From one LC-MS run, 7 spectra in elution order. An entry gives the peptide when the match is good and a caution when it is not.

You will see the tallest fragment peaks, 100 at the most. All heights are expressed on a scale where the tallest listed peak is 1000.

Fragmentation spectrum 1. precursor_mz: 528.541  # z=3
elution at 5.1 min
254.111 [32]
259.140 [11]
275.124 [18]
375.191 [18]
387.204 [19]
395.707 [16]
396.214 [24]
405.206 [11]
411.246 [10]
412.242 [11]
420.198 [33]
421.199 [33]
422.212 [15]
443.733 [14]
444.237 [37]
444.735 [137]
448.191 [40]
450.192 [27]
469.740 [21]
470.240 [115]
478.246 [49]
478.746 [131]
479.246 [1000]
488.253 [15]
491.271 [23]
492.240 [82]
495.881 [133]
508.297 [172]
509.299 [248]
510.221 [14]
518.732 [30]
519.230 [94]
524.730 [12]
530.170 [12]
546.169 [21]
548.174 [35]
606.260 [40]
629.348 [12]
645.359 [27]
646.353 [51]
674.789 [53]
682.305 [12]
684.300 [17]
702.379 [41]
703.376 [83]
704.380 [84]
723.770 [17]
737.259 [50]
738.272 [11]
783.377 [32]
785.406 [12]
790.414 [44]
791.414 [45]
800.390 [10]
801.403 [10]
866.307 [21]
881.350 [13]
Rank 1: HHYDS[Phospho]DEKSETR
Certainty: 90%
Monoisotopic mass: 1582.6049 Da
From protein: ATP-dependent RNA helicase DDX50 (DDX50, Q9BQ39)
Ion assignments: 259.140 y2-NH3; 275.124 b2; 375.191 y6^2; 387.204 y3-H2O; 405.206 y3; 492.240 y4; 495.881 p-H3PO4^3; 524.730 y9-H3PO4^2; 606.260 y10-H3PO4^2; 674.789 y11-H3PO4^2; 723.770 y11^2; 737.259 b6-H3PO4; 866.307 b7-H3PO4

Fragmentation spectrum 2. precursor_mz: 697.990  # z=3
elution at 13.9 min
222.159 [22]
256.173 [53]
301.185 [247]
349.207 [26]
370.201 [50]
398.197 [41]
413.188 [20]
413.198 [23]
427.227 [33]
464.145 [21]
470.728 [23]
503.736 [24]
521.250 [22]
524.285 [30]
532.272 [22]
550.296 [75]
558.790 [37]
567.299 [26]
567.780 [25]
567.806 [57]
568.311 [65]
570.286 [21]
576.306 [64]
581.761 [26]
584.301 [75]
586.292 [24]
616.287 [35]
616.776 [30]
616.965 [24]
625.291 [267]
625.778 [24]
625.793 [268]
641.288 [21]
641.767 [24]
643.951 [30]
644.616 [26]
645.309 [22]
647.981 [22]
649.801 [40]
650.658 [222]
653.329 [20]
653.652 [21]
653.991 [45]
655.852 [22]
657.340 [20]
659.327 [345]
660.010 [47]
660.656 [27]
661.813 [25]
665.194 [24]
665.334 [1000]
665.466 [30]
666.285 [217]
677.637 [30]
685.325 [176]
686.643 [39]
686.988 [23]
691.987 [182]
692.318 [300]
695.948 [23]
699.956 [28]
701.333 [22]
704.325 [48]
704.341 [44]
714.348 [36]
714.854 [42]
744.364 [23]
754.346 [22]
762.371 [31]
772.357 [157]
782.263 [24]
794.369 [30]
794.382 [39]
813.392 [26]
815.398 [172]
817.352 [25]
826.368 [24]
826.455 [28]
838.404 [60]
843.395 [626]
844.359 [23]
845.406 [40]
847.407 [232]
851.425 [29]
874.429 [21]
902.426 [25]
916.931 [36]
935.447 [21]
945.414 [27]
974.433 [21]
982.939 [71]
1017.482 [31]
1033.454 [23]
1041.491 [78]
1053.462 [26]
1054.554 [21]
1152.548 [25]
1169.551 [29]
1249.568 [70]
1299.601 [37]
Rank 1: RVGEQDSAPTQEKPTS[Phospho]PGK
Certainty: 98%
Monoisotopic mass: 2090.9634 Da
From protein: Sorbin and SH3 domain-containing protein 1 (SORBS1, Q9BX66)
Ion assignments: 256.173 b2; 301.185 y3; 413.198 b8-H2O^2; 470.728 b9^2; 521.250 b10^2; 568.311 y6-H3PO4; 576.306 y11-H3PO4^2; 584.301 PTQEK internal; 616.287 y11-H2O^2; 616.776 y11-NH3^2; 625.291 y11^2; 625.793 y11^2+i; 641.288 b12-NH3^2; 649.801 b12^2; 665.334 p-H3PO4^3; 666.285 y6; 685.325 b6; 691.987 p-H2O^3; 692.318 p-NH3^3; 704.325 y13^2; 744.364 a7; 754.346 b7-H2O; 762.371 b14^2; 772.357 b7; 794.382 y7; 815.398 a8; 817.352 y15-NH3^2; 826.368 b8-NH3; 843.395 b8; 847.407 b16-H3PO4^2; 1033.454 y9-H2O; 1041.491 b10; 1054.554 y10-H3PO4; 1152.548 y10; 1169.551 b11; 1249.568 y11

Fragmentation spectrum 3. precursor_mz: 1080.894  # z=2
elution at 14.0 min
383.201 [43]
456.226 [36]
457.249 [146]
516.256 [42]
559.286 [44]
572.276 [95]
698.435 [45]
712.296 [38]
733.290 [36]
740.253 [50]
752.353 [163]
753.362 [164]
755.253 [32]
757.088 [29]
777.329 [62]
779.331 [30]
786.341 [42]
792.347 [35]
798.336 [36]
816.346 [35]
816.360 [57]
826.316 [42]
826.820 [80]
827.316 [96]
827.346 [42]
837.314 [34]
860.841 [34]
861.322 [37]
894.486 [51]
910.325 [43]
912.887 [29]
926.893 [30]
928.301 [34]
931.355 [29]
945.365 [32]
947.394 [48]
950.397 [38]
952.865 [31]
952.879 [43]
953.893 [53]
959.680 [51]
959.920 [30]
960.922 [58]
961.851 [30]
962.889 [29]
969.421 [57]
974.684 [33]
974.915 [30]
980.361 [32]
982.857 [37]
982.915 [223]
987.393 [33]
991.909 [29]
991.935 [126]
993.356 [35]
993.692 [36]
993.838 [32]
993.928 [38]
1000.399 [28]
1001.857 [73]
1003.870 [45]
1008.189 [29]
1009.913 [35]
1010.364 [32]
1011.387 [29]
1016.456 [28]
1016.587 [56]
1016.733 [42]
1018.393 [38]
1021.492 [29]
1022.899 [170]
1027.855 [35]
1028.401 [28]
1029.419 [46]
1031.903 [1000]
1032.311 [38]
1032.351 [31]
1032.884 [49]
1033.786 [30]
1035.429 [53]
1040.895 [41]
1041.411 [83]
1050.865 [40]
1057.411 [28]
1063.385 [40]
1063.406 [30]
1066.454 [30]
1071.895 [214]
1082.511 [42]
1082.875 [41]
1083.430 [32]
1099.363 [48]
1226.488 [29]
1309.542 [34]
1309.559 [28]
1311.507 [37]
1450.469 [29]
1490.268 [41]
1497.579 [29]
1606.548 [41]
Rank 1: ASPSS[Phospho]PGRQDS[Phospho]DEDDGPQR
Certainty: 80%
Next best: ASPS[Phospho]SPGRQDS[Phospho]DEDDGPQR - 10%; AS[Phospho]PSSPGRQDS[Phospho]DEDDGPQR - 5%
From protein: Tight junction protein ZO-3 (TJP3, O95049)
Ion assignments (first sequence): 383.201 y3-NH3; 457.249 y4; 572.276 y5; 777.329 y14-H3PO4^2; 798.336 y7-H2O; 816.346 y7; 826.316 y14^2; 826.820 y14^2+i; 827.316 y14^2+2i; 931.355 b9-NH3; 952.879 y17-H3PO4^2; 993.356 y17-NH3^2; 993.838 b18^2; 1000.399 y9-H3PO4; 1001.857 y17^2; 1031.903 p-H3PO4^2; 1063.406 b10; 1071.895 p-H2O^2; 1606.548 b15-H3PO4

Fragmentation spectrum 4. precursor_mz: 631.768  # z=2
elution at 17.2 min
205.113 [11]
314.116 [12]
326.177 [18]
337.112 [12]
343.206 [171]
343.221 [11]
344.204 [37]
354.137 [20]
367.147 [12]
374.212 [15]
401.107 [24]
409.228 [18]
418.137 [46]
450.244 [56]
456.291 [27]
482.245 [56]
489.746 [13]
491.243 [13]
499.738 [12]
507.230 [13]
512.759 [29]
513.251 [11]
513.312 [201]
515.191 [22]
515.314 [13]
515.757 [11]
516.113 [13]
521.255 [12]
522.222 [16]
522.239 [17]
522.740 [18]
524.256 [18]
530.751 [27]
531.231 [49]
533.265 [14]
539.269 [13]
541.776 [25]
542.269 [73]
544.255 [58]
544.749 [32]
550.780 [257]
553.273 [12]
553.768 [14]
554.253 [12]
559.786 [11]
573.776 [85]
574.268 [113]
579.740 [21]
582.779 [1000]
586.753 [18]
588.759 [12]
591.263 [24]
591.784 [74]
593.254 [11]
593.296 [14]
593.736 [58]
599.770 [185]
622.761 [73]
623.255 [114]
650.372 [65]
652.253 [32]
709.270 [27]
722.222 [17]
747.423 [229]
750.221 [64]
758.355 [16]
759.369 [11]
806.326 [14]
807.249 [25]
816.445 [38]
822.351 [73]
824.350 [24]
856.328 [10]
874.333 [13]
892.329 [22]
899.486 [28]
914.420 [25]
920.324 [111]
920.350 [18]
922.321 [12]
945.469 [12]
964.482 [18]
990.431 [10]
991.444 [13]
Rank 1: SNM[Oxidation]S[Phospho]PHGLPAR
Certainty: 99%
Monoisotopic mass: 1261.5275 Da
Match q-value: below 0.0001
From protein: Metastasis-associated protein MTA1 (MTA1, Q13330)
Ion assignments: 326.177 y3-NH3; 343.206 y3; 374.212 y7^2; 418.137 b4-H3PO4; 456.291 y4; 482.245 y9-H3PO4^2; 513.312 y5; 515.191 b5-H3PO4; 516.113 b4; 522.222 y9-H2O^2; 531.231 y9^2; 539.269 y10-H3PO4^2; 579.740 y10-NH3^2; 582.779 p-H3PO4^2; 599.770 p-CH4SO^2; 622.761 p-H2O^2; 623.255 p-NH3^2; 650.372 y6; 652.253 b6-H3PO4; 709.270 b7-H3PO4; 747.423 y7; 750.221 b6; 807.249 b7; 816.445 y8-H3PO4; 822.351 b8-H3PO4; 856.328 b8-CH4SO; 892.329 a8; 914.420 y8; 920.324 b8; 990.431 b10-H3PO4

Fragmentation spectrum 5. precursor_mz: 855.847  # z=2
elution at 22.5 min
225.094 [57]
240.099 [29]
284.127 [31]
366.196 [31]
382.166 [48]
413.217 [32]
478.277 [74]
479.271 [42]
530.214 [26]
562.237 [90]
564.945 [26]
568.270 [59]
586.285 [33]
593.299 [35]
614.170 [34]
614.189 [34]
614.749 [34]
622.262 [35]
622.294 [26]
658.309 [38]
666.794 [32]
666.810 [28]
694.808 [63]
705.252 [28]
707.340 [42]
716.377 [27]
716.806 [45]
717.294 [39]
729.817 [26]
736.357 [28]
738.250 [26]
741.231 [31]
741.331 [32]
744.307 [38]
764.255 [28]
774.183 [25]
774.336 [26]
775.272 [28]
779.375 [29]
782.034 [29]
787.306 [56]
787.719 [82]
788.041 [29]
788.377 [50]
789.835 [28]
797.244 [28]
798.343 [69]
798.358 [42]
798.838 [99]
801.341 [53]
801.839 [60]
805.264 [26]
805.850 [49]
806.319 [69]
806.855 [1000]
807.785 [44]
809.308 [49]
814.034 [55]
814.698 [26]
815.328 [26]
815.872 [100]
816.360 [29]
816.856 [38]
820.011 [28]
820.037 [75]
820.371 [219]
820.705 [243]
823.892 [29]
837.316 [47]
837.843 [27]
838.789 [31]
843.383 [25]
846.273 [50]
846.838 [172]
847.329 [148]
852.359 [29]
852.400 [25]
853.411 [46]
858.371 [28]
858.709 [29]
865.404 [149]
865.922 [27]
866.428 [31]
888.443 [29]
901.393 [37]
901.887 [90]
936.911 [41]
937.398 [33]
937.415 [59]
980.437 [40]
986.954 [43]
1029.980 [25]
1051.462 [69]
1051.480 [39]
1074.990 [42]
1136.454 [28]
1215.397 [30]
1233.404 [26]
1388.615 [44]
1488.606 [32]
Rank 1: HSGPNS[Phospho]ADSANDGFVR
Certainty: 99%
Monoisotopic mass: 1709.6795 Da
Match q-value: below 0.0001
From protein: Heterogeneous nuclear ribonucleoprotein F (HNRNPF, P52597)
Ion assignments: 225.094 b2; 478.277 y4; 562.237 b6-H3PO4; 593.299 y5; 694.808 y14-H3PO4^2; 707.340 y6; 787.306 y15^2; 806.855 p-H3PO4^2; 846.273 b8; 846.838 p-H2O^2; 847.329 p-NH3^2; 865.404 y8; 980.437 y9; 1051.480 y10; 1215.397 b12-H2O; 1233.404 b12; 1388.615 y14-H3PO4

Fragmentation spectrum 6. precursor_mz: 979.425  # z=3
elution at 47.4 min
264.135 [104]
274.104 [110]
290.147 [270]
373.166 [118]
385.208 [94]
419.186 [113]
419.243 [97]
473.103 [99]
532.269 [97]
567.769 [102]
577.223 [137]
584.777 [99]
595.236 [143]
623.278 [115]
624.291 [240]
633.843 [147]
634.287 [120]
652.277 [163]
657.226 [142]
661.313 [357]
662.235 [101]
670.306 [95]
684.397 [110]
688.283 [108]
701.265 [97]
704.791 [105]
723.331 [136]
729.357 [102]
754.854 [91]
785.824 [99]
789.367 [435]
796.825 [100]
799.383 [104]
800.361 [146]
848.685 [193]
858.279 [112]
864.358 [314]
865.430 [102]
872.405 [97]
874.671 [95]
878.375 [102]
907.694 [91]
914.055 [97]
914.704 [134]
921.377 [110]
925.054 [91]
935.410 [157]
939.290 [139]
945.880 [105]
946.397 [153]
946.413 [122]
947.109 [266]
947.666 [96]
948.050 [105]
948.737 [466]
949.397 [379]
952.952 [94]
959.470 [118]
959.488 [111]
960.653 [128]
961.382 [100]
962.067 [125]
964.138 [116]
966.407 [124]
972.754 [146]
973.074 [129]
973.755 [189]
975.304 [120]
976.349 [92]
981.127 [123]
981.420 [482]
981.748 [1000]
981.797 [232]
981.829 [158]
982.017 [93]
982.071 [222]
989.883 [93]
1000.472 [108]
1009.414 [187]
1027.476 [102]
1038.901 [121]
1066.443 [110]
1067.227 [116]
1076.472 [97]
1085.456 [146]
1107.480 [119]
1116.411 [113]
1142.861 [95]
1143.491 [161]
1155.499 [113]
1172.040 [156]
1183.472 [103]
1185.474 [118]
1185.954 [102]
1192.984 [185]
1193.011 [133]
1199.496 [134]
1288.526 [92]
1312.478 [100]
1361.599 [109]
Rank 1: SQSEYKPDT[Phospho]PQSGLEYSGIQELEDR
Certainty: 65%
Next best: SQSEYKPDTPQSGLEY[Phospho]SGIQELEDR - 10%; SQSEYKPDTPQSGLEYS[Phospho]GIQELEDR - 10%; SQSEYKPDTPQS[Phospho]GLEYSGIQELEDR - 5%
From protein: Serine/threonine-protein kinase N2 (PKN2, Q16513)
Ion assignments (first sequence): 290.147 y2; 419.186 y3; 532.269 y4; 577.223 b5-H2O; 595.236 b5; 661.313 y5; 723.331 b6; 754.854 y13^2; 789.367 y6; 864.358 b15^2; 935.410 b8; 945.880 b16^2; 959.488 y8; 973.755 p-NH3^3; 1009.414 b18-NH3^2; 1107.480 y19^2; 1116.411 b9

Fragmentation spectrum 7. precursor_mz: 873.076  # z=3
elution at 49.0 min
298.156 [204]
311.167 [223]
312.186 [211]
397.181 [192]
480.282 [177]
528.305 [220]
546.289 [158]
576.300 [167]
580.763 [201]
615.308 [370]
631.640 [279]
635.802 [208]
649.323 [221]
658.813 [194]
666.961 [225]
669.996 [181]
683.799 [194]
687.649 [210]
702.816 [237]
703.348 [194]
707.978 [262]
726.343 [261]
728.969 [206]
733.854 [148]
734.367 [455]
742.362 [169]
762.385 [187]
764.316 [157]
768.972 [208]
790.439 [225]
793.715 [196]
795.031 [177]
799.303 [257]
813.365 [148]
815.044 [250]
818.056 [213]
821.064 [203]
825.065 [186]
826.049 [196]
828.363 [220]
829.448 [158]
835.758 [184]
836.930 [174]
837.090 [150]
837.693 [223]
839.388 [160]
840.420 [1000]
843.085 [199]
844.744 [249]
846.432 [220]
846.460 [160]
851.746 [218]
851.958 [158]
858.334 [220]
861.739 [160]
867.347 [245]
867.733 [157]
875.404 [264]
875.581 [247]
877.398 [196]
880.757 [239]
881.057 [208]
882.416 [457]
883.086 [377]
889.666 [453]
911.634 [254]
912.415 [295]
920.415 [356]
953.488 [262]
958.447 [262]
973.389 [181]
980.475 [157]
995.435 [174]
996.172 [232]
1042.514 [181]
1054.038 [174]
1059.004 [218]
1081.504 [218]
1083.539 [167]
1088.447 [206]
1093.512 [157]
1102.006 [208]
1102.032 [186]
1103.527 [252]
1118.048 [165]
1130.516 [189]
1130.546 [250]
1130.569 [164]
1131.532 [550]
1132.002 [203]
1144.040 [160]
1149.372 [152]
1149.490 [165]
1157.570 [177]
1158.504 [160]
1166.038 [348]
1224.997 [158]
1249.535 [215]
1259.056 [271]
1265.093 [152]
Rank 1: TGQAGSLSGS[Phospho]PKPFS[Phospho]PQLSAPITTK
Certainty: 65%
Next best: TGQAGSLSGS[Phospho]PKPFSPQLS[Phospho]APITTK - 10%; TGQAGSLSGSPKPFS[Phospho]PQLS[Phospho]APITTK - 5%
Ion assignments (first sequence): 397.181 b5-H2O; 528.305 y10^2; 615.308 b7; 649.323 b14-H3PO4^2; 733.854 y13^2; 840.420 p-H3PO4^3; 846.432 y15^2; 958.447 y17^2; 1093.512 y20-NH3^2; 1102.032 y20^2; 1130.546 y21^2; 1166.038 y22^2

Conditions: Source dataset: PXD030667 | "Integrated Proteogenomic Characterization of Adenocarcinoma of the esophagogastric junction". The specimen is from Homo sapiens. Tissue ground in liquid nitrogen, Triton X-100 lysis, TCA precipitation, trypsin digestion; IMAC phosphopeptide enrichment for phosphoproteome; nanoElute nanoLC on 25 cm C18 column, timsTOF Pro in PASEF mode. The proteins were cleaved with trypsin.